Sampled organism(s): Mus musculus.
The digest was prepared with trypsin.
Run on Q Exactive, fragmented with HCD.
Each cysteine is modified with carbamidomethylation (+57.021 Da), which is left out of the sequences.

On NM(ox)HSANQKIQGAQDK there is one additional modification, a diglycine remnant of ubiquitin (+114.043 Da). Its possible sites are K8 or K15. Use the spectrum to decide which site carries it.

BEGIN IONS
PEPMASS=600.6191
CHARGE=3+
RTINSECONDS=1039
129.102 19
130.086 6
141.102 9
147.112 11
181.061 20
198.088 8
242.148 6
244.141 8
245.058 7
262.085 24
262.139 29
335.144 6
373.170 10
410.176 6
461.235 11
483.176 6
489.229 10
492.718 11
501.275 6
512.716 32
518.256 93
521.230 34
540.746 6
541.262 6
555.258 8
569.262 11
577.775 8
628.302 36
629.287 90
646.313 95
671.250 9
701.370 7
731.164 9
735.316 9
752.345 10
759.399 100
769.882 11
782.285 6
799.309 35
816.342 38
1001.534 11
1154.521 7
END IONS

Placement on K8 fits y_5 at 518.256, y_6 at 646.313 and y_7 at 759.399; placement on K15 does not. K8 is the site: NM(ox)HSANQK(gg)IQGAQDK.

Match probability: 0.99
Peak assignments: y_1 = 147.112; y_2 = 262.139; y_4 = 461.235; y_5 = 518.256; y_6 = 646.313; y_7 = 759.399; y_8 = 1001.534; y_8^2 = 501.275; y_13^2 = 769.882; b_2 = 262.085; b_6 = 671.250; b_7 = 799.309; b_8^2 = 521.230; b_9 = 1154.521; b_9^2 = 577.775; y_1-H2O = 129.102; y_1-NH3 = 130.086; y_3-NH3 = 373.170; y_6-H2O = 628.302; y_6-NH3 = 629.287; b_2-CH4SO = 198.088; b_2-NH3 = 245.058; b_3-CH4SO = 335.144; b_7-CH4SO = 735.316; b_7-NH3 = 782.285; b_8-NH3^2 = 512.716; b_9-NH3^2 = 569.262; int IQ = 242.148; int HSAN = 410.176